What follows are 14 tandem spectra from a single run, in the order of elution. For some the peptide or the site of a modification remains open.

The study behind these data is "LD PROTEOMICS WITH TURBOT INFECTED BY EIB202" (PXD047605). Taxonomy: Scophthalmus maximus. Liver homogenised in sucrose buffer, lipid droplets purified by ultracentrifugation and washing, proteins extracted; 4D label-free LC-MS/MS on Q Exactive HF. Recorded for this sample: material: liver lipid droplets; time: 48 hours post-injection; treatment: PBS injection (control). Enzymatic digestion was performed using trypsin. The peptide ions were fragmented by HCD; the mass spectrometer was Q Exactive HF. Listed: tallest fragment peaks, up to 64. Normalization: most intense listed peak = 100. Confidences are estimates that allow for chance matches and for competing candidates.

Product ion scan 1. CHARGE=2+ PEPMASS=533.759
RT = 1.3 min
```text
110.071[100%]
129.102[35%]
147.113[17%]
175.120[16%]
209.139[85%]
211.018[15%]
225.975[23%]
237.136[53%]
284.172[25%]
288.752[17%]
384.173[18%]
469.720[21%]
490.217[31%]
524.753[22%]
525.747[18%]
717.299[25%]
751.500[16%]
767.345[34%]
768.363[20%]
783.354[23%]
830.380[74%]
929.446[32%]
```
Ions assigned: 147.113 (y1+); 284.172 (y2+); 717.299 (y6+); 830.380 (y7+); 929.446 (y8+); 237.136 (b2+); 783.354 (b7+); 129.102 (y1-H2O+); 209.139 (a2+); 524.753 (p-H2O++); 110.071 (imm H)
Possible peptides:
1. HVISC(+57.02)GEHK (strong, 95%)
From protein: non-specific serine/threonine protein kinase (LOC118311742, A0A8D3BNA0) | Location: 115-123 | Observed mass: 1065.503 Da | Order not shown by the fragments: S4-E7

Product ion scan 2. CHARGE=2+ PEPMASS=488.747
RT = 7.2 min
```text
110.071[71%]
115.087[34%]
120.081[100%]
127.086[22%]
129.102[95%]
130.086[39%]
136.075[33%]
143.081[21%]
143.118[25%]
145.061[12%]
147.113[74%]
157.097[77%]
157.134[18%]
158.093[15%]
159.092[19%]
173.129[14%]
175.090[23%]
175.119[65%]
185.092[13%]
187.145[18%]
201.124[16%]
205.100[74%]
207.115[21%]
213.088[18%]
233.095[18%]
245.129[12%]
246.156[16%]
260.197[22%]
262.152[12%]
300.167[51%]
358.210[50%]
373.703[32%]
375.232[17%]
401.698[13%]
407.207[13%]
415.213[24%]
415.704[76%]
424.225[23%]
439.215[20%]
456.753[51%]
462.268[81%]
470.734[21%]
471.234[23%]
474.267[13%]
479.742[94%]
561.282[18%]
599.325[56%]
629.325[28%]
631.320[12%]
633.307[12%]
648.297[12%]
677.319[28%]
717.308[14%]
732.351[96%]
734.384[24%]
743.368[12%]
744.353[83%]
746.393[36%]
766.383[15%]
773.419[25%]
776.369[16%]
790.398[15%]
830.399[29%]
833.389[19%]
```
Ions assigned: 175.119 (y1+); 262.152 (y2+); 375.232 (y3+); 462.268 (y4+); 599.325 (y5+); 300.167 (y5++); 746.393 (y6+); 373.703 (y6++); 424.225 (y7++); 158.093 (y1-NH3+); 245.129 (y2-NH3+); 358.210 (y3-NH3+); 213.088 (b2-H2O+); 479.742 (p-H2O++); 173.129 (internal-SL-CO); 201.124 (internal-SL); 110.071 (imm H); 120.081 (imm F)
Possible peptides:
1. ETFHSLSR (very strong, 99%)
Observed mass: 975.479 Da | Order not shown by the fragments: none

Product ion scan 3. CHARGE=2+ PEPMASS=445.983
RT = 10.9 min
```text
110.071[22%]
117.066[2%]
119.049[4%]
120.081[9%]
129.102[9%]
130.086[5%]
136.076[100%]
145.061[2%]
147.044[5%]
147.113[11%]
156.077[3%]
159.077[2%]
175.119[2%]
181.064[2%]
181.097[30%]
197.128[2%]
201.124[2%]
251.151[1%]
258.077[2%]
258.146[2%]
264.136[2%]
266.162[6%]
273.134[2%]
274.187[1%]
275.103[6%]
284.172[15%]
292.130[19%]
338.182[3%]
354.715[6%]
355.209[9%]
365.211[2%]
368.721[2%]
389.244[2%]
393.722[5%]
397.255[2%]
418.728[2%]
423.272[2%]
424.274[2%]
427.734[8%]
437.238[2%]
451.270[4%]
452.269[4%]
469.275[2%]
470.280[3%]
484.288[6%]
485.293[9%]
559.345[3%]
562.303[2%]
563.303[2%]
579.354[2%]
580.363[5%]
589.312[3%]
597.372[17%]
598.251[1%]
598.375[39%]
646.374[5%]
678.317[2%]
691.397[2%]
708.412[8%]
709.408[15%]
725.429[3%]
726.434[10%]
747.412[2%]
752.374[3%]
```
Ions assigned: none made
Possible peptides: not identified
Observed mass: 889.951 Da

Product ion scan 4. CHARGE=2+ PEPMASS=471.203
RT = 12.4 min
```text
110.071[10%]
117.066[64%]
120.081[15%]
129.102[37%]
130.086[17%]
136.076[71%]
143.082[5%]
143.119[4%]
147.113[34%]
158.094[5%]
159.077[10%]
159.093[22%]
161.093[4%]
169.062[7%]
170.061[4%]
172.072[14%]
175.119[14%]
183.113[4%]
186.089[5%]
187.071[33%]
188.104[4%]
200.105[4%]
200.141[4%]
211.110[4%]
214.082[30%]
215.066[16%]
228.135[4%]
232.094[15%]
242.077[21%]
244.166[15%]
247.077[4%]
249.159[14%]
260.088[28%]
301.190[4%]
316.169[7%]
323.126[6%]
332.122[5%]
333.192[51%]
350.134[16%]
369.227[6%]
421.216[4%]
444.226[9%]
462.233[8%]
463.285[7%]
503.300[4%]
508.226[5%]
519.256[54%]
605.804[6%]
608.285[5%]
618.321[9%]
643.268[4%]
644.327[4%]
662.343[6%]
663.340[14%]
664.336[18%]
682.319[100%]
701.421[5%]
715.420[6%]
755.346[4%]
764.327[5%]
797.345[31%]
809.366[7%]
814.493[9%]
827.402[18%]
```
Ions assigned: 147.113 (y1+); 244.166 (y2+); 682.319 (y6+); 797.345 (y7+); 260.088 (b3+); 129.102 (y1-H2O+); 130.086 (y1-NH3+); 242.077 (b3-H2O+); 117.066 (a2+); 232.094 (a3+); 110.071 (imm H)
Possible peptides:
1. GSDHGDEPK (very weak, 35%)
Observed mass: 940.391 Da

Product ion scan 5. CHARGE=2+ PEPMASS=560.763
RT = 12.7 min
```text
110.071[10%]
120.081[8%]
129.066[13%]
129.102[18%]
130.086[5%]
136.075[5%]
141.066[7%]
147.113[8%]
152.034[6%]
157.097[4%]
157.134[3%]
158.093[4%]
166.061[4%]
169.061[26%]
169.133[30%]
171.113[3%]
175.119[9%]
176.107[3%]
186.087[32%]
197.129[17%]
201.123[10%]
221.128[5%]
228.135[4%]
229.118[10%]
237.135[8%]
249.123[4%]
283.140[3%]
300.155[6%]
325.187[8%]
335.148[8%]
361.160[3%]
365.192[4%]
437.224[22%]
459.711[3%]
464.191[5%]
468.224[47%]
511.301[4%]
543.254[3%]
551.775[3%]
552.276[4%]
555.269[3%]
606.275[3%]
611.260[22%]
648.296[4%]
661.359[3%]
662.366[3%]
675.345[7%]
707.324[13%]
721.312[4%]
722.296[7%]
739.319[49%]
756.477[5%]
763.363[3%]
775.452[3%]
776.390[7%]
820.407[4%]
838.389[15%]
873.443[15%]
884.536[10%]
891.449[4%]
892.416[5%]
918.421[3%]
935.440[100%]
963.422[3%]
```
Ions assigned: 175.119 (y1+); 335.148 (y2+); 464.191 (y3+); 611.260 (y4+); 739.319 (y5+); 838.389 (y6+); 935.440 (y7+); 468.224 (y7++); 186.087 (b2+); 283.140 (b3+); 721.312 (y5-H2O+); 722.296 (y5-NH3+); 361.160 (y5-H2O++); 918.421 (y7-NH3+); 459.711 (y7-NH3++); 169.061 (b2-NH3+); 158.093 (a2+); 169.133 (internal-PV-CO); 197.129 (internal-PV); 228.135 (internal-VQ); 325.187 (internal-QPV); 120.081 (imm F)
Possible peptides:
1. GQPVQFEC(+57.02)R (very strong, 99%)
From protein: Immunoglobulin superfamily, member 5b (igsf5b, A0A8D2ZQV3) | Location: 138-146 | Observed mass: 1119.511 Da | Order not shown by the fragments: G1-Q2
Apparently also in the isolation window: LDAITTDDAGK (2+, m/z 560.28): 147.113 (y1+); 229.118 (b2+); 300.155 (b3+); 606.275 (y6+); 707.324 (y7+); 820.407 (y8+)

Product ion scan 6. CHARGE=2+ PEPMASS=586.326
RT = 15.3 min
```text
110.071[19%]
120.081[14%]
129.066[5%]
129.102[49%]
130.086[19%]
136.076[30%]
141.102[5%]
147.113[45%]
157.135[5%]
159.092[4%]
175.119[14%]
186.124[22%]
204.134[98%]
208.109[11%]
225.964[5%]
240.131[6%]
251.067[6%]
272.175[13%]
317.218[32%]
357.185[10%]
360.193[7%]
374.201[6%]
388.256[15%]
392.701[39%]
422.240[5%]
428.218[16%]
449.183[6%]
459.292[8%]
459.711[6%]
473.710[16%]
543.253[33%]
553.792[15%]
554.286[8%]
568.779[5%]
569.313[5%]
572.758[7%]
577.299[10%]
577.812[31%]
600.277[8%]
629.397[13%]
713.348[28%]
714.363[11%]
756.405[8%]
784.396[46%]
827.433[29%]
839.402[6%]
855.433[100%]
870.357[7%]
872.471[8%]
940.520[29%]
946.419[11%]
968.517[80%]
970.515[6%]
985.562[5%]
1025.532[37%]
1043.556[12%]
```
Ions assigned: none made
Possible peptides: unknown
Observed mass: 1170.637 Da

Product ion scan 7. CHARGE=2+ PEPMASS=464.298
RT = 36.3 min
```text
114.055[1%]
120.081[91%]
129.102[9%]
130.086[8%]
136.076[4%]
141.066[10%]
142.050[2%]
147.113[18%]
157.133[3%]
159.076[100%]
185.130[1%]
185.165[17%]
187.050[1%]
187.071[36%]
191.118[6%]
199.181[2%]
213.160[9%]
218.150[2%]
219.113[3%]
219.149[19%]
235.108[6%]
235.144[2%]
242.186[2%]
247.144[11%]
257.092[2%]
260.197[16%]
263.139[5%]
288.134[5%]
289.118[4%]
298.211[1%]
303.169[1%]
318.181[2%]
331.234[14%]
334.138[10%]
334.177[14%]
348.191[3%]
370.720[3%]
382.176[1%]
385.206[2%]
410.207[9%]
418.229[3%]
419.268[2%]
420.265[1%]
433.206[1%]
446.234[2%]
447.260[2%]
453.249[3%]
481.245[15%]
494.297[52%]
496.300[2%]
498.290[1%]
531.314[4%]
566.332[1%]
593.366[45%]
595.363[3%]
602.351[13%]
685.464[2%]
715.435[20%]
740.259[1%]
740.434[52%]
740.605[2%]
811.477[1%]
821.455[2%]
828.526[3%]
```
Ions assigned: 147.113 (y1+); 260.197 (y2+); 531.314 (y5+); 602.351 (y6+); 715.435 (y7+); 828.526 (y8+); 213.160 (b2+); 129.102 (y1-H2O+); 130.086 (y1-NH3+); 242.186 (y2-H2O+); 185.165 (a2+)
Possible peptides:
1. VLIAAAELK (strong, 95%)
Observed mass: 926.581 Da | Order not shown by the fragments: A5-E7
Apparently also in the isolation window: DAFVYAIK (2+, m/z 463.75): 187.071 (b2+); 331.234 (y3+); 334.138 (b3+); 433.206 (b4+); 494.297 (y4+); 593.366 (y5+); 740.434 (y6+); 811.477 (y7+)

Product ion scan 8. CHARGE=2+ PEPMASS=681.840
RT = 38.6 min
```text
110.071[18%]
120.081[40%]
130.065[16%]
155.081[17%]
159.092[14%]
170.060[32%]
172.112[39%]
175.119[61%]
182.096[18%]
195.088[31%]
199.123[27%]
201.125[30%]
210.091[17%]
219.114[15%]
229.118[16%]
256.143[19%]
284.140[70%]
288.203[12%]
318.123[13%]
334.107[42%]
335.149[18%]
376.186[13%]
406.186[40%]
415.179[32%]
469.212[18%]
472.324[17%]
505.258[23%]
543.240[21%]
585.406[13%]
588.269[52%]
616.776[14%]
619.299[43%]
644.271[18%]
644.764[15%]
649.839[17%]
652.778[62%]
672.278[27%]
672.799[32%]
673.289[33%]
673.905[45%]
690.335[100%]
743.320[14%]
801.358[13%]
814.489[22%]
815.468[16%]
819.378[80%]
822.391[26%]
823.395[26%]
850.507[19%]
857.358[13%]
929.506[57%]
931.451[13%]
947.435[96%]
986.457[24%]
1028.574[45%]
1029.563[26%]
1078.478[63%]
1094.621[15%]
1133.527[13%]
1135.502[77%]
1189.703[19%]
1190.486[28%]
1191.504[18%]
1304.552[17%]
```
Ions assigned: none made
Possible peptides: no confident match
Observed mass: 1361.665 Da

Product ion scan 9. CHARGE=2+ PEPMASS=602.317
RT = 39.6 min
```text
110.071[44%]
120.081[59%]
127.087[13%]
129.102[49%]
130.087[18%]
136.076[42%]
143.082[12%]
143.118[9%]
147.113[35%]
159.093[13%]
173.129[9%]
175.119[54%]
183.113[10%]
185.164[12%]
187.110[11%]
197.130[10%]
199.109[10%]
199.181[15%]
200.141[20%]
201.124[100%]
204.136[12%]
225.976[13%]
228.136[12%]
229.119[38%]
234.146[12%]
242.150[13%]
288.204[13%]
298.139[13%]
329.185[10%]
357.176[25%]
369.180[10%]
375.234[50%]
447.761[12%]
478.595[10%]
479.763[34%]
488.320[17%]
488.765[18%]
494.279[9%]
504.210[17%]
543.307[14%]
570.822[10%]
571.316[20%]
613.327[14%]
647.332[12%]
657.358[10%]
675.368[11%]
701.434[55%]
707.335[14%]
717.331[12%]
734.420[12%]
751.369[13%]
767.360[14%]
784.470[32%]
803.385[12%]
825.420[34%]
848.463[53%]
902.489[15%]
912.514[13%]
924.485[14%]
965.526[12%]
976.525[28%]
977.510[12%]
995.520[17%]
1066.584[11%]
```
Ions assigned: none made
Possible peptides: unassigned
Observed mass: 1202.619 Da
Part of the spectrum fits: DLQM(+15.99)VNISLR (2+, m/z 602.82): 175.119 (y1+); 229.119 (b2+); 288.204 (y2+); 357.176 (b3+); 375.234 (y3+); 488.320 (y4+); 504.210 (b4+); 701.434 (y6+); 848.463 (y7+); 976.525 (y8+)

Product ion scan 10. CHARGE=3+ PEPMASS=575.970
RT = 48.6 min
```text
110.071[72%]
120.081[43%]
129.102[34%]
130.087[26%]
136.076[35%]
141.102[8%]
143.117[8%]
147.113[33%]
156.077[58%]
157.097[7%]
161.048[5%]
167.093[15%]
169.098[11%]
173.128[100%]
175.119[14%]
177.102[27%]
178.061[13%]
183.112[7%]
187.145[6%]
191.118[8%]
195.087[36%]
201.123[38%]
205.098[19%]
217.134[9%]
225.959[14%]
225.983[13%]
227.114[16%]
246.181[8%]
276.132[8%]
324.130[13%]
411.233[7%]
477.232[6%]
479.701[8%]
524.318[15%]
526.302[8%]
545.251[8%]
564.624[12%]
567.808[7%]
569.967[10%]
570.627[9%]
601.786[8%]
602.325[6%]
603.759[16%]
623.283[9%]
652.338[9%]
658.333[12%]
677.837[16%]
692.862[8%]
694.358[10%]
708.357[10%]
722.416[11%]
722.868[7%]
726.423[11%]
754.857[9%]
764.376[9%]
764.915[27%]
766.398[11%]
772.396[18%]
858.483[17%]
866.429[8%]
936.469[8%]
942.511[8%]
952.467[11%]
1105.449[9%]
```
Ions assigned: none made
Possible peptides: unidentified
Observed mass: 1724.888 Da

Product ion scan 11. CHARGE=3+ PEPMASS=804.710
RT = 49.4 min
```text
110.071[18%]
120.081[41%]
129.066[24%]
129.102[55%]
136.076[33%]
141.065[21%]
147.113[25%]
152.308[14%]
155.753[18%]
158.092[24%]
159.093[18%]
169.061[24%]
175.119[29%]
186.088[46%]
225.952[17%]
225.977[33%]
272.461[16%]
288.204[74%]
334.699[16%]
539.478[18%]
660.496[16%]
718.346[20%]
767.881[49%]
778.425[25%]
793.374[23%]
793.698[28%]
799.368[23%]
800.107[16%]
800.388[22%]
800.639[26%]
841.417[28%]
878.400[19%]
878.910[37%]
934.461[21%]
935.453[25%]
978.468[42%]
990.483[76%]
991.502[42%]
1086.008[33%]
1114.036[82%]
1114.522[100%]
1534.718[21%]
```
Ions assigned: 175.119 (y1+); 288.204 (y2+); 990.483 (y8+); 767.881 (y14++); 841.417 (y15++); 934.461 (y16++); 1114.036 (y21++); 186.088 (b2+); 169.061 (b2-NH3+); 158.092 (a2+); 120.081 (imm F); 159.093 (imm W)
Possible peptides:
1. GQGGGTSWFGGSQSKPEFDVDLR (strong, 90%)
Observed mass: 2411.108 Da | Order not shown by the fragments: G1-Q2, G3-S7, G10-K15, P16-D21

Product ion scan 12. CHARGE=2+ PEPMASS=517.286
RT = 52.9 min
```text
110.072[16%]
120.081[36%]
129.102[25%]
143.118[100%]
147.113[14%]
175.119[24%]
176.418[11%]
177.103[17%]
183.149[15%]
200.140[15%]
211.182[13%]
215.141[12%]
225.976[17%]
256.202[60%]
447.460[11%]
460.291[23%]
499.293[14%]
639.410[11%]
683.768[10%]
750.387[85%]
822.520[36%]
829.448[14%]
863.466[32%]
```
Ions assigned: none made
Possible peptides: unknown
Observed mass: 1032.557 Da

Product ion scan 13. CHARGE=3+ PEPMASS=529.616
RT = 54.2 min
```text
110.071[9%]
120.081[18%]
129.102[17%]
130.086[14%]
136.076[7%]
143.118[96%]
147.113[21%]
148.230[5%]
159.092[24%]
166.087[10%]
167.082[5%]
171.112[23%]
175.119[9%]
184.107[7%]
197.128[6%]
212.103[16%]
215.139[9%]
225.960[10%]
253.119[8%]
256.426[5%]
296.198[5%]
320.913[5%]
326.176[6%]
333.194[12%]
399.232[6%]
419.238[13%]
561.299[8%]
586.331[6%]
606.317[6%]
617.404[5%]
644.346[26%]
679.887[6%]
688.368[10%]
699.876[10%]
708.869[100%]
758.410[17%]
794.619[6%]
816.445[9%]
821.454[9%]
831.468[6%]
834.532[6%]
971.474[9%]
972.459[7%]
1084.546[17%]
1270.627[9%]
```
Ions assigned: 147.113 (y1+); 333.194 (y2+); 606.317 (y4+); 644.346 (y10++); 708.869 (y11++); 758.410 (y12++); 171.112 (b2+); 129.102 (y1-H2O+); 130.086 (y1-NH3+); 699.876 (y11-H2O++); 143.118 (a2+); 159.092 (imm W)
Possible peptides:
1. AVELRPDLSC(+57.02)LWK (strong, 90%)
Observed mass: 1585.826 Da | Order not shown by the fragments: L4-S9, C10-L11

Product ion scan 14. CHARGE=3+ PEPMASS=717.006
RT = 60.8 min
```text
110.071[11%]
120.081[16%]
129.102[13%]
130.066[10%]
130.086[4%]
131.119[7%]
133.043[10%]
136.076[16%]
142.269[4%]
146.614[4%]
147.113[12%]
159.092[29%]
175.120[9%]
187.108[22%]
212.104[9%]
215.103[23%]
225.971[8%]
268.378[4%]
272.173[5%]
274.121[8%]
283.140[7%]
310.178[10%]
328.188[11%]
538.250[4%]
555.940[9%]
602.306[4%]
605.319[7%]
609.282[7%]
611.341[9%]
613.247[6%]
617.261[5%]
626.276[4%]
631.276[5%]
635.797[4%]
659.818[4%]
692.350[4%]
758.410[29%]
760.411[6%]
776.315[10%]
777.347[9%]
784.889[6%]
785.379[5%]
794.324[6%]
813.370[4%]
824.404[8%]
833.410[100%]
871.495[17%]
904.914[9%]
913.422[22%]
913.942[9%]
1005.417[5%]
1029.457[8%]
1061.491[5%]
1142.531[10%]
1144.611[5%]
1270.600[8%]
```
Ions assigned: 147.113 (y1+); 310.178 (y2+); 611.341 (y5+); 758.410 (y6+); 871.495 (y7+); 1144.611 (y9+); 794.324 (b6+); 1005.417 (b8+); 813.370 (b13++); 129.102 (y1-H2O+); 130.086 (y1-NH3+); 613.247 (b5-H2O+); 776.315 (b6-H2O+); 120.081 (imm F); 136.076 (imm Y); 159.092 (imm W)
Possible peptides:
1. EEKEDYPNSWLFSTIYK (very strong, 99%)
Observed mass: 2147.996 Da | Order not shown by the fragments: E1-Y6, P7-N8, S9-W10, T14-I15